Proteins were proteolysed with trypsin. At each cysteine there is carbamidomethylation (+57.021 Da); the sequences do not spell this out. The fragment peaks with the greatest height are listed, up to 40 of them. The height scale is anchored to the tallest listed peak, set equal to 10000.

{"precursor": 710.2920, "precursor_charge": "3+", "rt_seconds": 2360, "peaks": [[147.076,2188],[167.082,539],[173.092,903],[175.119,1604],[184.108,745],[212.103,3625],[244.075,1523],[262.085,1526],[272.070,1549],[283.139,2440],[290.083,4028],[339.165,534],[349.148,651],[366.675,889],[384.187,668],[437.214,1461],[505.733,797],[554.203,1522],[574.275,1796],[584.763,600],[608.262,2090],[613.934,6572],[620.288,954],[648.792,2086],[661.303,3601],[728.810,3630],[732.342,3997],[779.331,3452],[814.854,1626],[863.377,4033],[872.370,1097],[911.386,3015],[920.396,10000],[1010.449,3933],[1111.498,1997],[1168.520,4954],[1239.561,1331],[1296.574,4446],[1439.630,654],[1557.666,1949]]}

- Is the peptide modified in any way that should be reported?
  Nope.

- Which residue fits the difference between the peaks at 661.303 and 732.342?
  The residue matching the gap of 71.039 is alanine (A), residue mass 71.037.

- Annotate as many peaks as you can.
  173.092 (int AT) | 175.119 (y1) | 184.108 (int PN-CO) | 212.103 (int PN) | 262.085 (a2) | 272.070 (b2-H2O) | 283.139 (int PNA) | 290.083 (b2) | 366.675 (y6++) | 384.187 (int PNAT) | 437.214 (y3) | 505.733 (y8++) | 554.203 (b5-H2O) | 574.275 (y4) | 584.763 (y10++) | 613.934 (y17+++) | 620.288 (y11++) | 648.792 (y12++) | 661.303 (y5) | 728.810 (y13++) | 732.342 (y6) | 779.331 (y14++) | 814.854 (y15++) | 863.377 (y7) | 911.386 (y17-H2O++) | 920.396 (y17++) | 1010.449 (y8) | 1111.498 (y9) | 1168.520 (y10) | 1239.561 (y11) | 1296.574 (y12) | 1557.666 (y14)

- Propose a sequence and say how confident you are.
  {"ECPNATCGAGTFMASHFDR": 0.99}